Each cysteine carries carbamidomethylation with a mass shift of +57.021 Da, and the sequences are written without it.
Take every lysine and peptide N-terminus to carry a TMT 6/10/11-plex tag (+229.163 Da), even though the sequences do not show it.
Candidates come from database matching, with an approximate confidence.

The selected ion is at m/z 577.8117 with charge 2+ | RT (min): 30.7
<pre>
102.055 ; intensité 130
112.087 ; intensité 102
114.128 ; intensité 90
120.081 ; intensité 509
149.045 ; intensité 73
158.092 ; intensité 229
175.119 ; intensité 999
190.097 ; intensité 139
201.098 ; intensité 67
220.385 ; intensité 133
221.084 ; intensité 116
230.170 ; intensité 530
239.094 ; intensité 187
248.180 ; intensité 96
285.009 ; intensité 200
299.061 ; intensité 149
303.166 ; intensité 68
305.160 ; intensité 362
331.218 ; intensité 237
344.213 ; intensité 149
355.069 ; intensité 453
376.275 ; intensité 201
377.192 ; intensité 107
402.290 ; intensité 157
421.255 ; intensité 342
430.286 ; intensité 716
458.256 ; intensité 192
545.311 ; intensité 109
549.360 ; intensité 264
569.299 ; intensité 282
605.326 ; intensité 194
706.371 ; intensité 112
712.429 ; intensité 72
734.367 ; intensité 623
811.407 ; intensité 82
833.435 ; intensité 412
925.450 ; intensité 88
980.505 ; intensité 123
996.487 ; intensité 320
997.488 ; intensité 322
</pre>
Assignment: NNFEVFR
Assignment confidence: almost certain
Elemental formula: C50[13C]4H80N13[15N]O14; Calculated monoisotopic mass: 1153.6083 Da; Mass error: +0.5 ppm; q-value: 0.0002; Observed mass: 1153.609 Da; Order not shown by the fragments: none
Assigned peaks: 102.055 = Imm-E, 112.087 = Imm-R-NH3, 120.081 = Imm-F, 158.092 = y1-NH3, 175.119 = y1, 230.170 = intact tag, 305.160 = y2-NH3, 344.213 = b1, 421.255 = y3, 458.256 = b2, 569.299 = parent-NH3^2+, 605.326 = b3, 706.371 = a4, 734.367 = b4, 811.407 = y6, 833.435 = b5, 980.505 = b6

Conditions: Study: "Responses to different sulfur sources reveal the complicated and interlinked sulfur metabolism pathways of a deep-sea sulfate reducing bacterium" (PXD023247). Sampled organism(s): Oceanidesulfovibrio marinus. Sample details: run type: fraction series; strain: CS1; material: cells. The proteins underwent trypsin digestion. For these measurements the instrument was Q Exactive Plus and fragmentation was done by HCD.